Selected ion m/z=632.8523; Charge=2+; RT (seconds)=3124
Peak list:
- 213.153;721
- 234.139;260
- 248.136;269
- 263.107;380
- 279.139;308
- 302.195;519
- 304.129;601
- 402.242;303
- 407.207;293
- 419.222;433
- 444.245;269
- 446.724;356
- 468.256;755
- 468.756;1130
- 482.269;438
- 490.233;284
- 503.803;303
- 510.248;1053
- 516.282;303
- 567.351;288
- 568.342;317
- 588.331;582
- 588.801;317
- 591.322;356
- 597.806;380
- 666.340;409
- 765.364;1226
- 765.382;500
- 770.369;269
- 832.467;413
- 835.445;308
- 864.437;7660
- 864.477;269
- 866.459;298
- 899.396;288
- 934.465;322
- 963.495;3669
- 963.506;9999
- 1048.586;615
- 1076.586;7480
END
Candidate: MAGLHPSAVVIVA
Conf.: confident
Formula: C57H97N15O15S | Monoisotopic mass: 1263.7009 Da | Explained intensity: 63% | Cleavage: one end was not made by the enzyme | Order not fixed by the main ion series: M1-H5, P6-A8
Peaks accounted for:
mz,ion
510.25,b5
765.36,b8
864.44,b9
963.51,b10
1076.59,b11
588.33,b12^2
567.35,internal PSAVVI

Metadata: The proteins had been digested by trypsin.